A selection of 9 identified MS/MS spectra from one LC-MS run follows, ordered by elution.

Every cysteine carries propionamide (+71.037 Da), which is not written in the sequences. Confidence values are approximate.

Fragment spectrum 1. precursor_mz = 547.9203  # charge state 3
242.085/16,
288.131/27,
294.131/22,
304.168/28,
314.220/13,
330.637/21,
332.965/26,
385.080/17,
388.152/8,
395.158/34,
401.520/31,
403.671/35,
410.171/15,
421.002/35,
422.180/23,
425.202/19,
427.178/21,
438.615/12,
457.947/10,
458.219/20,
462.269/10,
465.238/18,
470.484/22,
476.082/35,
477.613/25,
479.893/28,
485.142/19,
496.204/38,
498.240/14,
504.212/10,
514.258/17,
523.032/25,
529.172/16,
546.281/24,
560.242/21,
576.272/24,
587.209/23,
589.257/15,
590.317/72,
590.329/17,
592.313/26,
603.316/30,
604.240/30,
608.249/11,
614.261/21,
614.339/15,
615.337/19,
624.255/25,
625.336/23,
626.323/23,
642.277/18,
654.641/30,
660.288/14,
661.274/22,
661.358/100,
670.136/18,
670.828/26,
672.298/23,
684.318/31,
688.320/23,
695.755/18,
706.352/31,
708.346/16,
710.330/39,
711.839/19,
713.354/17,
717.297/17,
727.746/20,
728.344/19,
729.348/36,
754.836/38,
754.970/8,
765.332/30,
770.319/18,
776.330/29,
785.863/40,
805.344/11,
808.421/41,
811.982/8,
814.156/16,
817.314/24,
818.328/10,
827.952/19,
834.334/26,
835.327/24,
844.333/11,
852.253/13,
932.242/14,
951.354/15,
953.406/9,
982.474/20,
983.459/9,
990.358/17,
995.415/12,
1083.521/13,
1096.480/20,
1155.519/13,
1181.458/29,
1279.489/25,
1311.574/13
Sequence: ADDKETCFAEEGKK (prob. 0.99)
Chemical formula: C68H108N18O27S; Monoisotopic mass: 1640.7352 Da; Precursor mass error: +2.4 ppm; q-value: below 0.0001; From protein: Albumin (ALB, P02768); Neutral mass: 1640.739 Da; Residues whose order the peaks leave open: K4-E5, E10-K14
Peak annotations:
ion	m/z
y3-H2O+	314.22
y5+	590.32
b6-H2O+	642.28
b6+	660.29
y6+	661.36
y11++	670.83
y12++	728.34
y13++	785.86
y7+	808.42
b7-NH3+	817.31
b7+	834.33
y8+	982.47
y9+	1083.52

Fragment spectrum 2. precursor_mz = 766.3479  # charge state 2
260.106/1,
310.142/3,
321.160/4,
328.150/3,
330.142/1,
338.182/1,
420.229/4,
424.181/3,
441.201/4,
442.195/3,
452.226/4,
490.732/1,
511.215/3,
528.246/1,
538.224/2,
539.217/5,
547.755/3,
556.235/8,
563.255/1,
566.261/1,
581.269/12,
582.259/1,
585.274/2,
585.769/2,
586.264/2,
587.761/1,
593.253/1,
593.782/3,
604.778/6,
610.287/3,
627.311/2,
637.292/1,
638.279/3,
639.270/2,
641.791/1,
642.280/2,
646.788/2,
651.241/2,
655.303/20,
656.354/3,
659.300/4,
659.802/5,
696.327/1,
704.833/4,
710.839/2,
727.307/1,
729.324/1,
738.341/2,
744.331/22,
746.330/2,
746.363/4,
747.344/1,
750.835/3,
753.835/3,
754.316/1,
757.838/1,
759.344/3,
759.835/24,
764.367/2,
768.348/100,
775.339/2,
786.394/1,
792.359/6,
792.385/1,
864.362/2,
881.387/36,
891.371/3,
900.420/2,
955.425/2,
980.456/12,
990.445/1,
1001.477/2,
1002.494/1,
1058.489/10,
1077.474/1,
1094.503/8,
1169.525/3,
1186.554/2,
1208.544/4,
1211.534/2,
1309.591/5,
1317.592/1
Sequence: DVMQGTDEHVVCK (prob. 0.90)
Chemical formula: C62H102N18O23S2; Monoisotopic mass: 1530.6807 Da; Precursor mass error: +0.4 ppm; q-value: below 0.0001; From protein: Immunoglobulin heavy constant mu (IGHM, P01871); Neutral mass: 1530.681 Da; Residues whose order the peaks leave open: D1-V2, D7-E8, H9-V10, C12-K13
Peak annotations:
ion	m/z
y2+	321.16
y3+	420.23
y7-NH3++	442.20
y10-NH3++	585.27
y10++	593.78
y5+	656.35
y11++	659.30
y11++ isotope	659.80
p-NH3++	757.84
y7+	900.42
y8+	1001.48
y9+	1058.49
y10-NH3+	1169.53
y10+	1186.55
b11+	1211.53
y11+	1317.59

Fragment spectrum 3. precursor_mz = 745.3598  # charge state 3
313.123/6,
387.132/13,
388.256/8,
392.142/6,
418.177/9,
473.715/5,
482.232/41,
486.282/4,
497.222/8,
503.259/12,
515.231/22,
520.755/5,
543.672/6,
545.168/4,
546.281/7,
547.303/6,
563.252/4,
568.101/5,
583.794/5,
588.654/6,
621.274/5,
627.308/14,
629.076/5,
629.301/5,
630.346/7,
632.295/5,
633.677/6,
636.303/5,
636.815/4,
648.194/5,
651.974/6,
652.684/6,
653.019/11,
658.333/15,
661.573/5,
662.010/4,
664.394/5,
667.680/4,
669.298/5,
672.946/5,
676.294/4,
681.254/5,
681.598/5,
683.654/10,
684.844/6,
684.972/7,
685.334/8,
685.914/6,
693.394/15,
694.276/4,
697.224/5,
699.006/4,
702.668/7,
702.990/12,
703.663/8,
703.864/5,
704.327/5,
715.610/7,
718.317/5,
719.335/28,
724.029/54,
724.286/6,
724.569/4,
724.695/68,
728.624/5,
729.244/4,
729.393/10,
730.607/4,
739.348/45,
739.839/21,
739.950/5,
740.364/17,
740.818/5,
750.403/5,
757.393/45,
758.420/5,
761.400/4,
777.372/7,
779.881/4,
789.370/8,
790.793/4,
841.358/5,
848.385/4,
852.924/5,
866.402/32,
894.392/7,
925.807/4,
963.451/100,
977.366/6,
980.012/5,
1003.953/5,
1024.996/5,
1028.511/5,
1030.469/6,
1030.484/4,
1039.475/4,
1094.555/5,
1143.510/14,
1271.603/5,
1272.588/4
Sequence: KGPVM[Oxidation]EVPCDKPFSEEQAR (prob. 0.99)
Chemical formula: C95H152N26O32S2; Monoisotopic mass: 2233.0507 Da; Precursor mass error: +3.1 ppm; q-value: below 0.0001; From protein: Calcium/calmodulin-dependent protein kinase kinase 1 (CAMKK1, Q8N5S9); Neutral mass: 2233.058 Da; Residues whose order the peaks leave open: K1-G2, P3-E6, P8-D10, E16-A18
Peak annotations:
ion	m/z
internal PCD	387.13
internal CDK	418.18
y8-NH3++	473.72
y8++	482.23
y4+	503.26
internal PCDK	515.23
y9++	546.28
b10-H2O++	563.25
b11-H2O++	627.31
y5+	632.30
b11++	636.30
b6+	658.33
y17+++	683.65
b12++	684.84
b7-CH4SO+	693.39
y6+	719.34
p-CH4SO+++	724.03
y12++	739.35
b7-NH3+	740.36
b7+	757.39
y13-H2O++	779.88
y7-H2O+	848.39
y7+	866.40
y8+	963.45
b18++	1030.48
b10+	1143.51
b11+	1271.60

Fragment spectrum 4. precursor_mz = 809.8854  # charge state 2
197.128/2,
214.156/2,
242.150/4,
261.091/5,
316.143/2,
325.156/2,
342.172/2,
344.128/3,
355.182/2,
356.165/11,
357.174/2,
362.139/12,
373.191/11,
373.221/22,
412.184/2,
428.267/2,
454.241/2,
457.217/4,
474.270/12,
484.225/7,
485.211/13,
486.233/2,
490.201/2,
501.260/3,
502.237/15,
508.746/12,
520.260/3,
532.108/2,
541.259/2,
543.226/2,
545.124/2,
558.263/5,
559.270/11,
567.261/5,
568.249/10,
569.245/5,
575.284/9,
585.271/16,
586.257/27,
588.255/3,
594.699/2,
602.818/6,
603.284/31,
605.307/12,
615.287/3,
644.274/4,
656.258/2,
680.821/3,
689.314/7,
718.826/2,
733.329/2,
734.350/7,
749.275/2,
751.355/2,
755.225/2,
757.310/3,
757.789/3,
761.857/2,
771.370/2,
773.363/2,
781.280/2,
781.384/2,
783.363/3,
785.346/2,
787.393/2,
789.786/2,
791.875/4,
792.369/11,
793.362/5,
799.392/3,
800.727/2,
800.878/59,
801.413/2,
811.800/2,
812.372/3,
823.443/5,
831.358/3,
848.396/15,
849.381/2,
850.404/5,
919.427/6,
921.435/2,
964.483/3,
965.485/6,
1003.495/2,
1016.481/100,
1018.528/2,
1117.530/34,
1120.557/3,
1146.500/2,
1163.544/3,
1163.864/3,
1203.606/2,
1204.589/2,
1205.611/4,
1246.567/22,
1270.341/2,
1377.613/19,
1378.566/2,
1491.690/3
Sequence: QLMETPANEMTPTR (prob. 0.99)
Chemical formula: C66H111N19O24S2; Monoisotopic mass: 1617.7491 Da; Precursor mass error: +4.4 ppm; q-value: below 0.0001; From protein: Cytosol aminopeptidase (LAP3, P28838); Neutral mass: 1617.756 Da; Residues whose order the peaks leave open: Q1-L2, P12-R14
Peak annotations:
ion	m/z
a2+	214.16
b2+	242.15
internal ME	261.09
internal MET-H2O	344.13
b3-H2O+	355.18
b3-NH3+	356.17
internal MET	362.14
b3+	373.19
y3+	373.22
internal PANE	412.18
y4+	474.27
b4-H2O+	484.23
b4-NH3+	485.21
b4+	502.24
y9++	508.75
internal PANEM	543.23
y10++	559.27
a5+	575.28
b5-H2O+	585.27
b5-NH3+	586.26
b5+	603.28
y5+	605.31
y11-NH3++	615.29
internal PANEMT	644.27
y12++	689.31
y6+	734.35
b7+	771.37
p-H2O++	800.88
y7-NH3+	831.36
y7+	848.40
y8+	919.43
y9+	1016.48
y10+	1117.53
y12+	1377.61

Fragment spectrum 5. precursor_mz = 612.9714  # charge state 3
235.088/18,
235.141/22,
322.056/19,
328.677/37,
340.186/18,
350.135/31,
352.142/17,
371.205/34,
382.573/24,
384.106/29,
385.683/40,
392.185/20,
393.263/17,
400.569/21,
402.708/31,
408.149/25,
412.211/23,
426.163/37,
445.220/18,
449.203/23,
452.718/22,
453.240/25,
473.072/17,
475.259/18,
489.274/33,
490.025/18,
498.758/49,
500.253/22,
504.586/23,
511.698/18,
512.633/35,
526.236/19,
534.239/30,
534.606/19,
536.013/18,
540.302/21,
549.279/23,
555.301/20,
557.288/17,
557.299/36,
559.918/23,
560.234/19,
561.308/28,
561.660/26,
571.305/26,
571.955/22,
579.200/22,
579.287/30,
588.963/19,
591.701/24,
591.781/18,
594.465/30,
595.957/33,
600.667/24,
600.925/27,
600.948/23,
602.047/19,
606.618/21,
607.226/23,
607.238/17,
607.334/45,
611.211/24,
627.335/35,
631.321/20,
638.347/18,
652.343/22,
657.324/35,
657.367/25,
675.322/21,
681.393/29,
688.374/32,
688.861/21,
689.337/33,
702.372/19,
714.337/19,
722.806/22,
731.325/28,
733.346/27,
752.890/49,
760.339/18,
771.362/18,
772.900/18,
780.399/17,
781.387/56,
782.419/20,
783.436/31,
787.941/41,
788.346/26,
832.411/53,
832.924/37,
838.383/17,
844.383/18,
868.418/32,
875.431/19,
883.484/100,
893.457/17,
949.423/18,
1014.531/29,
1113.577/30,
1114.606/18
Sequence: SSTGEYVVMTTHFHLK (prob. 0.99)
Chemical formula: C82H125N21O25S; Monoisotopic mass: 1835.8876 Da; Precursor mass error: +2.6 ppm; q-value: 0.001; Neutral mass: 1835.892 Da; Residues whose order the peaks leave open: S2-T3, Y6-V7, H12-K16
Peak annotations:
ion	m/z
y8-H2O++	498.76
y9++	557.30
b6-H2O+	607.24
y5+	681.39
y11++	688.37
y12++	752.89
y13++	781.39
y6+	782.42
y15++	875.43
y7+	883.48
y8+	1014.53
y9+	1113.58

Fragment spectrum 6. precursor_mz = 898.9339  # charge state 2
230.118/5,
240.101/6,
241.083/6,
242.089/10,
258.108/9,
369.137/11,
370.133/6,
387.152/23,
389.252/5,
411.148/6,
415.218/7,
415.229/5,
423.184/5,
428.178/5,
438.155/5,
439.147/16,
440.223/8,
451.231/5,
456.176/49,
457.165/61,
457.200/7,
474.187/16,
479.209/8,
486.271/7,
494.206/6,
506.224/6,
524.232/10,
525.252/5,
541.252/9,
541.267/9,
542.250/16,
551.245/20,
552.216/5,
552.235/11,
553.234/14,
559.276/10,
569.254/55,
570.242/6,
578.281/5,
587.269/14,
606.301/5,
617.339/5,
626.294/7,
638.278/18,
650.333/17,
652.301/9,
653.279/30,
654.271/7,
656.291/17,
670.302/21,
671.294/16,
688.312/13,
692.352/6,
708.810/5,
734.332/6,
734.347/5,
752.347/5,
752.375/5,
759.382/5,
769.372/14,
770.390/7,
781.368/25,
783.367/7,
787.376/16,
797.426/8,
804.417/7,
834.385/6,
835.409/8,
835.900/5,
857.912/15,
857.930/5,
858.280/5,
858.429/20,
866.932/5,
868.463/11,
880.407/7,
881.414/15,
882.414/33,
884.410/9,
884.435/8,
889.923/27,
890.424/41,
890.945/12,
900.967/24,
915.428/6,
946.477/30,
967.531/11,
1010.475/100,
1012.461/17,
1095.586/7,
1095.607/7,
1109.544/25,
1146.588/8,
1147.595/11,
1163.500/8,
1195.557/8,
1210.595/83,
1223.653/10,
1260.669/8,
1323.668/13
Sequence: QEESITVQTMM[Oxidation]NTLR (prob. 0.90); else QEESITVQTM[Oxidation]MNTLR (prob. 0.05)
Chemical formula: C72H125N21O28S2; Monoisotopic mass: 1795.8444 Da; Precursor mass error: +4.9 ppm; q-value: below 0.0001; From protein: Secernin-1 (SCRN1, Q12765); Neutral mass: 1795.853 Da; Residues whose order the peaks leave open: Q1-E2, M11-N12, T13-R15
Peak annotations, assuming the first:
ion	m/z
b2-H2O+	240.10
b2-NH3+	241.08
b2+	258.11
b3-H2O+	369.14
b3+	387.15
y3+	389.25
b4-H2O+	456.18
b4-NH3+	457.17
b4+	474.19
y4-NH3+	486.27
a5+	559.28
b5-H2O+	569.25
b5-NH3+	570.24
b5+	587.27
y5+	650.33
b6-H2O+	670.30
b6-NH3+	671.29
b6+	688.31
b7-H2O+	769.37
y13++	770.39
y6+	781.37
b7+	787.38
p-CH4SO++	866.93
y7+	882.41
p-H2O++	889.92
p-NH3++	890.42
b8+	915.43
y8-CH4SO+	946.48
y8+	1010.48
y9+	1109.54
y10-CH4SO+	1146.59
y10+	1210.60
y11+	1323.67

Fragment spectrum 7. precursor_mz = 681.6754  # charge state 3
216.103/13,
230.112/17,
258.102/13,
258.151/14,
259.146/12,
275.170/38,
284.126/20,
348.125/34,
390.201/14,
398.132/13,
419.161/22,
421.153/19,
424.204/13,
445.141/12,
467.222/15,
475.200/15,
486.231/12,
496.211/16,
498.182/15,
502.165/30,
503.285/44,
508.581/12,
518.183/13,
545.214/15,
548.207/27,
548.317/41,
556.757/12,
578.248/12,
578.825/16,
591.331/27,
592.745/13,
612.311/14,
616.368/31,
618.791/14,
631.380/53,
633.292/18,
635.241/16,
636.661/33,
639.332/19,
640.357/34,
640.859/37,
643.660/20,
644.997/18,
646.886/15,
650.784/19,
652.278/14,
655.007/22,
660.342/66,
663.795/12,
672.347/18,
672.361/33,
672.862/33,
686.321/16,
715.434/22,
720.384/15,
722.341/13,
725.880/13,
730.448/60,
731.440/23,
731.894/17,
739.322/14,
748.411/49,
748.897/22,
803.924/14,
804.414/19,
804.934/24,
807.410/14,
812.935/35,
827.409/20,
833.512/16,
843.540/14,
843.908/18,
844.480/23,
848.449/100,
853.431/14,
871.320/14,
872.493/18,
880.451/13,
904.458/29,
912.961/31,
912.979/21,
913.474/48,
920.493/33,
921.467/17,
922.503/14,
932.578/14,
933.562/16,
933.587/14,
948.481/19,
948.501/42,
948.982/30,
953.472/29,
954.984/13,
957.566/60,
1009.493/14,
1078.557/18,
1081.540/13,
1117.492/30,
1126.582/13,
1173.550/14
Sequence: M[Oxidation]AEAESQVSHLEVILDQK (prob. 0.99)
Chemical formula: C86H143N23O32S; Monoisotopic mass: 2041.9990 Da; Precursor mass error: +2.6 ppm; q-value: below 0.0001; From protein: ERC protein 2 (ERC2, O15083); Neutral mass: 2042.004 Da; Residues whose order the peaks leave open: S9-H10, Q17-K18
Peak annotations:
ion	m/z
y2+	275.17
b3-CH4SO+	284.13
b3+	348.13
y3+	390.20
b4+	419.16
y4+	503.29
b5+	548.21
y10++	591.33
y5+	616.37
b6+	635.24
y11++	640.86
p-CH4SO+++	660.34
y6+	715.43
y13++	748.41
y14-H2O++	803.92
y14-NH3++	804.41
y14++	812.94
b15++	827.41
y7+	844.48
y15++	848.45
y16-NH3++	904.46
y16++	912.98
y17++	948.48
y17++ isotope	948.98
y8+	957.57

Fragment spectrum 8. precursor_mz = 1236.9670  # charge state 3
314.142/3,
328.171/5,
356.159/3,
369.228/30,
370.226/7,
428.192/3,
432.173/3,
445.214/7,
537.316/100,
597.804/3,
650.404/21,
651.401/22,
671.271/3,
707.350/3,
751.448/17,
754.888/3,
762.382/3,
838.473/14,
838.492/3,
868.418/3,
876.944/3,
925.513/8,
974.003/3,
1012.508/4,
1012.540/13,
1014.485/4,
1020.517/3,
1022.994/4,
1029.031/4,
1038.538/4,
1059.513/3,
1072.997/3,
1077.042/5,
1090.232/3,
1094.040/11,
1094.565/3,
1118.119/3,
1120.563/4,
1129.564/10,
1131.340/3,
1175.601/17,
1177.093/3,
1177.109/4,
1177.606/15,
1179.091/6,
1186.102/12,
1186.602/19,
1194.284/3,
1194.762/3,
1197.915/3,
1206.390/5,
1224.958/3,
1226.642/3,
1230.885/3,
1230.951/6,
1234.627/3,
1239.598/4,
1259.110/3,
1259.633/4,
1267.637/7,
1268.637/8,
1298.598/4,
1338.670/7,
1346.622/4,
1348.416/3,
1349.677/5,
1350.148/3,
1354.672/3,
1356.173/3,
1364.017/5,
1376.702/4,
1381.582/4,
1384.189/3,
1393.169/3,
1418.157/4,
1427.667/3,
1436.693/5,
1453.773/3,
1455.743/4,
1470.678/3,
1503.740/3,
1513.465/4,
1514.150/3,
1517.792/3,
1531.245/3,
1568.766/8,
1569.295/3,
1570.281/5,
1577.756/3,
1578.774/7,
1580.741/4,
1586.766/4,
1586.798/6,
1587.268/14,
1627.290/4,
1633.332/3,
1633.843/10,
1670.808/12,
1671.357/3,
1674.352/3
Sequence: EPFAPSLGSAFHLPDAPPAAAAAALYYSSSTLPAPPR (prob. 0.90)
Chemical formula: C172H254N42O50; Monoisotopic mass: 3707.8624 Da; Precursor mass error: +4.5 ppm; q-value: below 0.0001; From protein: Catenin delta-2 (CTNND2, Q9UQB3); Neutral mass: 3707.879 Da; Residues whose order the peaks leave open: E1-A4, P5-G8, S9-A10, F11-H12, P14-A21, P33-A34, P35-R37
Peak annotations:
ion	m/z
b3-H2O+	356.16
y3+	369.23
b4+	445.21
y5+	537.32
y6+	650.40
y7+	751.45
y8+	838.47
b9-H2O+	868.42
y9+	925.51
y10+	1012.54
b21++	1022.99
b23++	1094.04
b24-H2O++	1120.56
b24++	1129.56
y11+	1175.60
b25-H2O++	1177.11
b25++	1186.10
b25++ isotope	1186.60
p-H2O+++	1230.95
y25++	1234.63
b26++	1267.64
y12+	1338.67
b13+	1354.67
y27++	1376.70
y29++	1455.74
b32-H2O++	1577.76
b32++	1586.80
b34++	1670.81

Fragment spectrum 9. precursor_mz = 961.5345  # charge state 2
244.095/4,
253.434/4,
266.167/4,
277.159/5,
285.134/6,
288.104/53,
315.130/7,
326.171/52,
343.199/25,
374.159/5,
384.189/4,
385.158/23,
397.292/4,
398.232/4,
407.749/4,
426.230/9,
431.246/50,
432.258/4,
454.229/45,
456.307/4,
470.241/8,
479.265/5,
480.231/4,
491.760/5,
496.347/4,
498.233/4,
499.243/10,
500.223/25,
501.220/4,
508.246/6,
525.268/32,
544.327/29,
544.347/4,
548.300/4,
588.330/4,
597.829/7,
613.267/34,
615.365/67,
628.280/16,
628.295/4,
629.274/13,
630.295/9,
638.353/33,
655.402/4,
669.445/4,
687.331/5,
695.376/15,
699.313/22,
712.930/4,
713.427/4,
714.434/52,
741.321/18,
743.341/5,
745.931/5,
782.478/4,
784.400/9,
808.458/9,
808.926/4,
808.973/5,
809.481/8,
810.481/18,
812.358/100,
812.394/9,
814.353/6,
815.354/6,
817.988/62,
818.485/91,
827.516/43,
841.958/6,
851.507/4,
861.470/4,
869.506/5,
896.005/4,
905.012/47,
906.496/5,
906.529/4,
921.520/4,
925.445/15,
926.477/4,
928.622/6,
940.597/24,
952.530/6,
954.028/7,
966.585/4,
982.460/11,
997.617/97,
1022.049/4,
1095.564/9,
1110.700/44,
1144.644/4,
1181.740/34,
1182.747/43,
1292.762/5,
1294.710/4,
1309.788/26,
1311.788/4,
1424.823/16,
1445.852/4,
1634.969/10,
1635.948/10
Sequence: [Acetyl]-ACPLDQAIGLLVAIFHK (prob. 0.99)
Chemical formula: C89H144N22O23S; Monoisotopic mass: 1921.0495 Da; Precursor mass error: +2.6 ppm; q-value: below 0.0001; From protein: Protein S100-A6 (S100A6, P06703); Neutral mass: 1921.054 Da; Residues whose order the peaks leave open: F15-K17
Peak annotations:
ion	m/z
internal DQ	244.10
internal FH	285.13
b2+	288.10
internal DQA	315.13
internal PLD	326.17
b3+	385.16
y3+	431.25
internal PLDQ	454.23
a4+	470.24
b4-H2O+	480.23
b4+	498.23
internal PLDQA	525.27
y4+	544.33
b5+	613.27
y5+	615.37
internal PLDQAI	638.35
y12++	655.40
y13++	712.93
y13++ isotope	713.43
y6+	714.43
b6+	741.32
y15-H2O++	808.97
y15-NH3++	809.48
y7-NH3+	810.48
b7+	812.36
y15++	817.99
y15++ isotope	818.49
y7+	827.52
y16-H2O++	896.01
y16++	905.01
b8+	925.45
y8+	940.60
p-H2O++	952.53
b9+	982.46
y9+	997.62
b10+	1095.56
y10+	1110.70
y11+	1181.74
y11+ isotope	1182.75
y12-NH3+	1292.76
y12+	1309.79
y13+	1424.82
y15+	1634.97

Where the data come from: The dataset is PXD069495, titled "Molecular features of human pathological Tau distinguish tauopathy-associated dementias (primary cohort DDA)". Sample source (organism): Homo sapiens. Sample conditions: material: cerebral cortex; clinical group: chronic traumatic encephalopathy; extract: sarkosyl-insoluble fraction. Enzyme used for proteolysis: trypsin. For these measurements the instrument was timsTOF Pro.